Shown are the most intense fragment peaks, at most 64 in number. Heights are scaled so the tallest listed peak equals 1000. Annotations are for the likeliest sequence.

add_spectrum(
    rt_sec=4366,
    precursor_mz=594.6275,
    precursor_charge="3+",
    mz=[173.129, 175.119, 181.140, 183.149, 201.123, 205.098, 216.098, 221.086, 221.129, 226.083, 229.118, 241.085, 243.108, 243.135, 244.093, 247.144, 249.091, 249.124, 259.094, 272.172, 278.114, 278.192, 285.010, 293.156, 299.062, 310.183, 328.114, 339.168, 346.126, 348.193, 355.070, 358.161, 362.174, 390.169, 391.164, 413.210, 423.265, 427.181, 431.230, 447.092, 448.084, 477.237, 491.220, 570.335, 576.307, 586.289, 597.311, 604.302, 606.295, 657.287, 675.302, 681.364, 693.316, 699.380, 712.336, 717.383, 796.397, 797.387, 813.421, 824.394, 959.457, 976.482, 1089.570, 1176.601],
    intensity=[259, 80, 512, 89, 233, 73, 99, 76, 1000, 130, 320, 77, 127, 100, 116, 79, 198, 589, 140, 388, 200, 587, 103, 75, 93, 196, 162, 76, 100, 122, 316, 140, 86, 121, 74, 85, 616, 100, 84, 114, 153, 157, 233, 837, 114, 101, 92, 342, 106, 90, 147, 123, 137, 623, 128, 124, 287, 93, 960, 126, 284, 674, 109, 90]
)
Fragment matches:
173.13  int. SI-CO
181.14  y1
201.12  int. SI
216.10  int. NE-CO
221.13  a2
226.08  int. NE-H2O
229.12  int. VE
241.09  int. EE-H2O
243.14  int. LE
244.09  int. NE
247.14  int. FV
249.12  b2
259.09  int. EE
278.11  int. YN
293.16  y2-NH3
310.18  y2
328.11  int. EES-H2O
346.13  int. EES
348.19  b3
358.16  int. VEE
391.16  int. NEF
423.27  y3
477.24  b4
570.34  y4
675.30  b6-H2O
681.36  y5-H2O
693.32  b6
699.38  y5
796.40  y6-NH3
813.42  y6
959.46  y7-NH3
976.48  y7
1089.57  y8
1176.60  y9
Peptide call: TFVEESIYNEFLER(+6.02) - 0.99
Molecular formula: C75[13C]6H118N18O27
Calculated monoisotopic mass: 1780.8615 Da
Precursor error: -0.5 ppm
Bonds covered: 12 of 13
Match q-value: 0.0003
From protein: Aldehyde dehydrogenase X, mitochondrial (ALDH1B1, P30837)
Position in protein: 325-338
Organism: Homo sapiens
Observed mass: 1780.861 Da

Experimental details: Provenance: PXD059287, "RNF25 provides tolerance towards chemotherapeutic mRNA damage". The sample was prepared from Homo sapiens. Recorded for this sample: strain: HAP1; material: cells; dose: 5 µM; time: 4 hours; extract: diGly (ubiquitin remnant) peptide enrichment. Protease used: trypsin. Precursors were fragmented using HCD; instrument: Q Exactive Plus.